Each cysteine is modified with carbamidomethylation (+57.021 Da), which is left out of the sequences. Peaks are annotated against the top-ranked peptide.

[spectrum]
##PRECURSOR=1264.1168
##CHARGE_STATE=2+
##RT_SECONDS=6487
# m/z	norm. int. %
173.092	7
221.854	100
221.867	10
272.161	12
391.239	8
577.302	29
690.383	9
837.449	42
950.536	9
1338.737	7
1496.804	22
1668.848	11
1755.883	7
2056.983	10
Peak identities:
391.24	y3
577.30	y5
690.38	y6
837.45	y7
950.54	y8
1338.74	y12
1496.80	y14
1668.85	y16
1755.88	y17
2056.98	y20
173.09	b2
272.16	b3
Peptide call: TAVAQDDASGDGTTSTVIFIGELMK - 0.99
Modifications: none
Chemical formula: C107H175N27O41S
Monoisotopic mass: 2526.2159 Da
Bond coverage: 12 of 24
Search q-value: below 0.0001
Taxon: Cajanus cajan

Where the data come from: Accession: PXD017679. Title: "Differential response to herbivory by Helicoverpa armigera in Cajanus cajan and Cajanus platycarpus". The sample is from Cajanus cajan. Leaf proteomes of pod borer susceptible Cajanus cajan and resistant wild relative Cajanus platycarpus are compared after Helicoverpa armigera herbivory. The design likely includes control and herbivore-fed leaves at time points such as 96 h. Experimental condition: material: leaf. Enzyme used for proteolysis: trypsin. Acquisition was done on Q Exactive HF.